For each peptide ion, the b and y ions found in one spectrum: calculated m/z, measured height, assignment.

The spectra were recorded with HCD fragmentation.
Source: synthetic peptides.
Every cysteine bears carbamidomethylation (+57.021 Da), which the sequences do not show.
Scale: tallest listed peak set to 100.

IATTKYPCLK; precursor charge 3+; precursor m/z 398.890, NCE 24
147.113	7	y(1)
185.128	19	b(2)
259.144	3	y(4)++
260.197	4	y(2)
340.675	1	y(5)++
404.723	14	y(6)++
420.228	4	y(3)
455.247	18	y(7)++
505.771	70	y(8)++
517.280	43	y(4)
541.289	100	y(9)++
680.344	27	y(5)
808.439	12	y(6)
909.486	5	y(7)
935.466	1	b(8)

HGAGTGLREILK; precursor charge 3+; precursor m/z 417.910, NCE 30
147.113	46	y(1)
195.088	22	b(2)
260.197	10	y(2)
266.125	6	b(3)
323.146	3	b(4)
373.281	3	y(3)
375.704	8	b(8)++
440.225	72	b(9)++
481.215	5	b(6)
493.803	6	y(9)++
496.767	100	b(10)++
529.322	11	y(10)++
553.309	46	b(11)++
557.833	38	y(11)++
879.443	5	b(9)
929.578	1	y(8)
992.527	7	b(10)

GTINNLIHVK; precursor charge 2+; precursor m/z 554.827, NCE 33
147.113	30	y(1)
159.076	15	b(2)
246.181	25	y(2)
272.160	2	b(3)
383.240	71	y(3)
419.251	6	y(7)++
475.793	14	y(8)++
496.324	35	y(4)
500.246	2	b(5)
526.317	5	y(9)++
609.408	20	y(5)
613.330	5	b(6)
723.451	37	y(6)
837.494	100	y(7)
863.473	8	b(8)
950.578	23	y(8)
962.542	7	b(9)

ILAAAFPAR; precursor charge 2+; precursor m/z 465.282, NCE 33
175.119	8	y(1)
227.175	32	b(2)
298.213	9	b(3)
343.209	12	y(3)
369.250	1	b(4)
490.277	15	y(4)
561.314	22	y(5)
632.352	29	y(6)
703.389	100	y(7)
816.473	12	y(8)

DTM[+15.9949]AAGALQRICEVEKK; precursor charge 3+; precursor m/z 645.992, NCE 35
147.113	82	y(1)
217.082	38	b(2)
275.208	89	y(2)
364.117	54	b(3)
404.250	20	y(3)
435.154	25	b(4)
503.319	11	y(4)
506.192	6	b(5)
531.292	6	y(8)++
595.322	11	y(9)++
632.361	5	y(5)
651.864	22	y(10)++
687.382	18	y(11)++
715.893	100	y(12)++
751.411	94	y(13)++
786.930	91	y(14)++
860.448	20	y(15)++
905.476	4	y(7)
1061.577	2	y(8)

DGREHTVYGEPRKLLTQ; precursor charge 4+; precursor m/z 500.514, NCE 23
147.076	13	y(1)
248.124	2	y(2)
298.133	5	b(5)++
348.657	12	b(6)++
398.191	9	b(7)++
428.274	100	y(7)++
468.933	3	y(12)+++
479.723	2	b(8)++
508.233	5	b(9)++
521.306	3	y(9)++
572.755	61	b(10)++
584.644	3	b(15)+++
595.258	7	b(5)
602.838	22	y(10)++
618.327	13	b(16)+++
652.372	12	y(11)++
702.896	6	y(12)++
795.374	3	b(7)

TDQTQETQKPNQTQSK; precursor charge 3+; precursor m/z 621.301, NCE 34
147.113	5	y(1)
217.082	30	b(2)
234.145	18	y(2)
345.140	13	b(3)
362.203	7	y(3)
401.706	11	y(7)++
446.188	6	b(4)
463.251	12	y(4)
465.754	12	y(8)++
529.783	3	y(9)++
580.307	21	y(10)++
591.310	5	y(5)
644.828	25	y(11)++
703.289	2	b(6)
705.353	8	y(6)
708.857	18	y(12)++
759.381	49	y(13)++
802.405	100	y(7)
823.411	14	y(14)++
880.924	9	y(15)++
930.500	19	y(8)
1058.559	4	y(9)
1159.607	8	y(10)
1288.649	6	y(11)

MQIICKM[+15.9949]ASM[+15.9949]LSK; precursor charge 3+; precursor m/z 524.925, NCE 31
147.113	50	y(1)
234.145	21	y(2)
260.106	91	b(2)
347.229	6	y(3)
373.190	20	b(3)
464.236	10	y(8)++
486.274	4	b(4)
494.264	8	y(4)
544.251	51	y(9)++
581.296	14	y(5)
600.793	52	y(10)++
652.333	18	y(6)
657.335	100	y(11)++
670.316	2	b(11)++
721.364	23	y(12)++
774.400	4	b(6)
799.369	13	y(7)
927.464	11	y(8)
1087.495	10	y(9)

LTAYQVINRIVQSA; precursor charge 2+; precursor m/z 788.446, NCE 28
177.087	24	y(2)
215.139	36	b(2)
286.176	18	b(3)
305.146	71	y(3)
404.214	26	y(4)
449.239	23	b(4)
530.301	75	b(9)++
577.298	24	b(5)
586.843	26	b(10)++
636.377	14	b(11)++
645.862	6	y(11)++
673.399	26	y(6)
676.366	30	b(6)
700.406	18	b(12)++
787.442	60	y(7)
789.451	82	b(7)
900.526	100	y(8)
903.493	5	b(8)
999.595	82	y(9)
1059.595	24	b(9)
1127.653	62	y(10)
1172.679	45	b(10)
1271.747	85	b(11)
1290.716	17	y(11)
1361.754	17	y(12)
1399.806	11	b(12)

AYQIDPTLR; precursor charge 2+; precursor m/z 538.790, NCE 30
175.119	16	y(1)
235.108	20	b(2)
243.655	11	y(4)++
288.203	2	y(2)
301.169	5	y(5)++
363.166	20	b(3)
389.251	4	y(3)
486.303	100	y(4)
503.272	1	y(8)++
601.330	38	y(5)
714.414	48	y(6)
842.473	43	y(7)

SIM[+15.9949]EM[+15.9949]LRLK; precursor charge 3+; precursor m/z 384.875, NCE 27
147.113	12	y(1)
201.123	18	b(2)
260.197	4	y(2)
338.712	4	y(5)++
403.234	12	y(6)++
416.298	7	y(3)
476.751	100	y(7)++
529.382	10	y(4)
533.293	8	y(8)++
676.417	12	y(5)
805.460	7	y(6)

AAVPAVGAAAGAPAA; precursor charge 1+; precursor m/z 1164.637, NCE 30
242.150	12	b(3)
258.145	100	y(3)
339.203	36	b(4)
410.240	93	b(5)
509.308	57	b(6)
566.330	36	b(7)
637.367	77	b(8)
708.404	75	b(9)
779.441	41	b(10)
836.462	70	b(11)
907.500	57	b(12)
923.495	30	y(12)